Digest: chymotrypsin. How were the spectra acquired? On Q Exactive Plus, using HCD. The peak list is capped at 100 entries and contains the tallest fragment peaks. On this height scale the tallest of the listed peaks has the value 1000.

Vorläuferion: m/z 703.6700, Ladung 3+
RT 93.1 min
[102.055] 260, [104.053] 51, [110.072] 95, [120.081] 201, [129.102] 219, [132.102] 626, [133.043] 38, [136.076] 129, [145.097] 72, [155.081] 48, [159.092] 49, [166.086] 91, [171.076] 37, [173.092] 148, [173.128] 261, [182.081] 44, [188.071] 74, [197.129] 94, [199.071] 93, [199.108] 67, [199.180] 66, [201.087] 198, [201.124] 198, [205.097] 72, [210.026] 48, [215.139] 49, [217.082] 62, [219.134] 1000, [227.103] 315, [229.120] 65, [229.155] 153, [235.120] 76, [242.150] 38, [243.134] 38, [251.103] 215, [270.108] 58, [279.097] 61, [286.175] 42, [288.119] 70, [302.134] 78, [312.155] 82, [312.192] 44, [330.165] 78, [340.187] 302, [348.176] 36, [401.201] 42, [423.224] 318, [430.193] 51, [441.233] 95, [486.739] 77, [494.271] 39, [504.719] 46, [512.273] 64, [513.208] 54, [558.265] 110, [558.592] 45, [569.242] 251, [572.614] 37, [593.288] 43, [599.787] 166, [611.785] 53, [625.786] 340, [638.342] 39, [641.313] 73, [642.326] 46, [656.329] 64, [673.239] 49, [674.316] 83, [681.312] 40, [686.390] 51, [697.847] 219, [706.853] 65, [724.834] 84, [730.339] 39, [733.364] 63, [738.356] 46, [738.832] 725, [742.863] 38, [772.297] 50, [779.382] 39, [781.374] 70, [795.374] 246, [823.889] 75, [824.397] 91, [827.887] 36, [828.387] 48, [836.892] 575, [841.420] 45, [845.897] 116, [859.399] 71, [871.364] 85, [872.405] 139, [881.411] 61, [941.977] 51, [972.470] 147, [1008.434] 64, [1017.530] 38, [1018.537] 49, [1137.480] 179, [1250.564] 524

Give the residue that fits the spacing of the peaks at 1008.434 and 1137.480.
The gap amounts to 129.046; the matching residue is glutamate (E) at residue mass 129.043.

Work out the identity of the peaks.
219.134 → y2
738.832 → b12++
132.102 → y1
836.892 → b14-H2O++
1250.564 → b10
625.786 → b10++
227.103 → internal PE
340.187 → internal ELP
102.055 → immonium E
569.242 → b9++
795.374 → b13++
251.103 → a2
201.087 → internal AE
201.124 → y2-H2O
1137.480 → b9
173.092 → internal TA
872.405 → b15-H2O++
136.076 → immonium Y
845.897 → b14++
110.072 → immonium H
441.233 → internal PELT
197.129 → internal LT-H2O
199.071 → internal ES-H2O
674.316 → b11++
302.134 → internal TAE
330.165 → y3-H2O
235.120 → internal PH
641.313 → internal PELTAE
145.097 → internal TA-CO
288.119 → internal AES
199.108 → internal PE-CO
1008.434 → b8
512.273 → internal PELTA
217.082 → internal ES
881.411 → b15++
279.097 → b2
270.108 → internal AES-H2O
513.208 → b4
215.139 → internal LT
673.239 → b5
155.081 → internal TA-H2O
504.719 → b8++
841.420 → y8-H2O
593.288 → internal PHC(cam)VV
286.175 → internal LTA
401.201 → y4-H2O
133.043 → immonium C(cam)
243.134 → internal EL
348.176 → y3

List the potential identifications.
1. DYPHC(cam)VVHELPELTAESL - 99%